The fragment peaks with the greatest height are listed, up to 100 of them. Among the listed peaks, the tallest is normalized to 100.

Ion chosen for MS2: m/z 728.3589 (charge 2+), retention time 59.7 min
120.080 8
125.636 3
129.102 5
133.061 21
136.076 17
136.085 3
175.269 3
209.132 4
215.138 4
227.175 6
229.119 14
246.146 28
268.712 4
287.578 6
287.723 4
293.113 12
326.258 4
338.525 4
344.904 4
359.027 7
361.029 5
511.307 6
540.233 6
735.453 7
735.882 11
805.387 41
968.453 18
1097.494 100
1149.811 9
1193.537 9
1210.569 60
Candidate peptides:
* KDQQSAFYEILN [good, 90%]
Molecular formula: C65H98N16O22
Calculated monoisotopic mass: 1454.7042 Da
Explained intensity: 77%
Cleavages seen: 5 of 11
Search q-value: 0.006
From protein: Immunoglobulin G-binding protein A (spa, P38507)
Residues: 102-113
Precursor neutral mass: 1454.703 Da
Labelled peaks: imm. F = 120.080, y1 = 133.061, imm. Y = 136.076, internal-IL = 227.175, y2-NH3 = 229.119, y2 = 246.146, internal-YE = 293.113, b7 = 805.387, b8 = 968.453, b9 = 1097.494, b10-NH3 = 1193.537, b10 = 1210.569

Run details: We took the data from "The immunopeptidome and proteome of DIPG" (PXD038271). The sample is from Homo sapiens. The sample: strain: SU-DIPG38; material: cultured cells; health: diffuse intrinsic pontine glioma; medium: tumor stem medium; extract: HLA-A2 peptide pull-down (BB7.2); method: Q Exactive Plus, nanoLC-MS/MS DDA. A protease was not used on the sample before the peptides were measured.